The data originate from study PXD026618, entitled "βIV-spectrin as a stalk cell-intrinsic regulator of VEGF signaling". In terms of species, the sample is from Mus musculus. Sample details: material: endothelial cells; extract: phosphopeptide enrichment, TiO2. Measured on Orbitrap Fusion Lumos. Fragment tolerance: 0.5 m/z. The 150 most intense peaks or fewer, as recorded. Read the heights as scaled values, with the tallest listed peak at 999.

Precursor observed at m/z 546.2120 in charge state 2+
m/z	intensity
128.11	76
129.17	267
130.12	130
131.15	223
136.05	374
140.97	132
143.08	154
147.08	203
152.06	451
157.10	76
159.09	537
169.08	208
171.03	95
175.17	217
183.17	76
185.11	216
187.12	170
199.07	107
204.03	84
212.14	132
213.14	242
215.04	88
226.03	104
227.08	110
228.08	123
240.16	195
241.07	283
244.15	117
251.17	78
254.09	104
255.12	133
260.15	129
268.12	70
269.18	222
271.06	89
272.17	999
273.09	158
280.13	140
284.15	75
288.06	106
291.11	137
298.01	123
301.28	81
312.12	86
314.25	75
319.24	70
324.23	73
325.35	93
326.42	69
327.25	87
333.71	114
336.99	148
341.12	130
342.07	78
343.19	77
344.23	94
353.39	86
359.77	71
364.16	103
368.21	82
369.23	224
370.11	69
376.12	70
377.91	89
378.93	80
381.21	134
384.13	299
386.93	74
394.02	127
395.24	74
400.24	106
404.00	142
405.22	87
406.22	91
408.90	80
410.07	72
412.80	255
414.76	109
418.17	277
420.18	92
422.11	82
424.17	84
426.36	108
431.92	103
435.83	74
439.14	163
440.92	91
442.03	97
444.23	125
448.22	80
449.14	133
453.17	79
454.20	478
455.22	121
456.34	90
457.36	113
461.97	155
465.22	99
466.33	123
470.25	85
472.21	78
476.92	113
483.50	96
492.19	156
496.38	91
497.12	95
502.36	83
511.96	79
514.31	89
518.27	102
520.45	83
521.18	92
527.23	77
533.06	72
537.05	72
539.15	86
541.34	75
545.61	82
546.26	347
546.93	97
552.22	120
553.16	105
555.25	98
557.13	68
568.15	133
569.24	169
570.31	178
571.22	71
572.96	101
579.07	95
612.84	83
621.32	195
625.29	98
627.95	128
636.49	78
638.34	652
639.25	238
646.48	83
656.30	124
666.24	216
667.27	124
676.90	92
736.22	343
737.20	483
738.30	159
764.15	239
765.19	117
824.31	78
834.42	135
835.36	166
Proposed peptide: ASVS(ph)DLS(ph)PR
Confidence: 0.95
Competing matches: none in contention
PTMs: phosphorylation on S4 and phosphorylation on S7
Calculated monoisotopic mass: 1090.4097 Da
Protein: Thyroid hormone receptor-associated protein 3 (Thrap3, Q569Z6)
Protein positions: 237-245
Organism: Mus musculus
Order not shown by the fragments: A1-S2, S4-D5
Interpreted peaks:
y2: 272.17
b2: 159.09
y4-H3PO4: 454.20
y6-H3PO4: 736.22
a2: 131.15
y1: 175.17
b3-H2O: 240.16
y5-H3PO4: 569.24
y7-H3PO4: 835.36
y3: 439.14
y6: 834.42
y3-H3PO4: 341.12
y4-H3PO4 isotope: 455.22
y4: 552.22
b6-H3PO4: 555.25
b4-H3PO4: 327.25
y1-H2O: 157.10